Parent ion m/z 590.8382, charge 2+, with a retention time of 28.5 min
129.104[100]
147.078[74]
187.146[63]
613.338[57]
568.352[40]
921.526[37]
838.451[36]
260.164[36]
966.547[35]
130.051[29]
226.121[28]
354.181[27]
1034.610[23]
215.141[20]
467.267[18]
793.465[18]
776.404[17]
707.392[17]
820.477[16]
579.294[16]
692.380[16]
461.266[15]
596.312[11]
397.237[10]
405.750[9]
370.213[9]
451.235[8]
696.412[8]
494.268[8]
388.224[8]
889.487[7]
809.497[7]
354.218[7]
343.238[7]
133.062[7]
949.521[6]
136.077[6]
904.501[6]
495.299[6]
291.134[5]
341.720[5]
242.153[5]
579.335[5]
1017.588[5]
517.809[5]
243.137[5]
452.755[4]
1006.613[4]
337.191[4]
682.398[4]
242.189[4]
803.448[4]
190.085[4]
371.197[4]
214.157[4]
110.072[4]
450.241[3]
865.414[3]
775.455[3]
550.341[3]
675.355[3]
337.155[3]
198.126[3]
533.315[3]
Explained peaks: 147.078 (y1 +Q); 260.164 (y2 +L); 388.224 (y3 +Q); 613.338 (y5 +PQ); 838.451 (y7 +PQ); 966.547 (y8 +K); 215.141 (b2 +TL); 343.238 (b3 +K); 568.352 (b5 +PQ); 793.465 (b7 +PQ); 397.237 (b7(2+)); 921.526 (b8 +Q); 461.266 (b8(2+)); 1034.610 (b9 +L); 517.809 (b9(2+)); 130.051 (y1-17); 242.153 (y2-18); 243.137 (y2-17); 370.213 (y3-18); 371.197 (y3-17); 596.312 (y5-17); 949.521 (y8-17); 550.341 (b5-18); 775.455 (b7-18); 904.501 (b8-17); 452.755 (b8-17(2+)); 1017.588 (b9-17); 187.146 (a2); 1006.613 (a9); 198.126 (int PQ-28); 226.121 (int PQ); 242.189 (int LK); 354.181 (int QPQ); 354.218 (int KPQ); 451.235 (int PQPQ); 467.267 (int PQQL); 579.294 (int PQPQQ); 692.380 (int PQPQQL)
Peptide: TLKPQPQQLQ - confident
Molecular formula: C52H89N15O16; Theoretical neutral mass: 1179.6612 Da; Error: +0.6 ppm; Share of listed intensity explained: 73%; Backbone bonds with an ion: 6 of 9; Protein: Uncharacterized protein C11orf52 (C11orf52, Q96A22); Protein positions: 30-39; Organism: Homo sapiens; Measured neutral mass: 1179.662 Da; Termini: one end was not made by the enzyme

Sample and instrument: Sample organism: Homo sapiens. Immunoprecipitation from HEK293T cells, digested peptides analyzed on Orbitrap Fusion Lumos with Easy nLC, C18 50 cm column, 90 min gradient, HCD fragmentation. The digesting enzyme was trypsin. Tandem mass spectra were obtained on Orbitrap Fusion Lumos.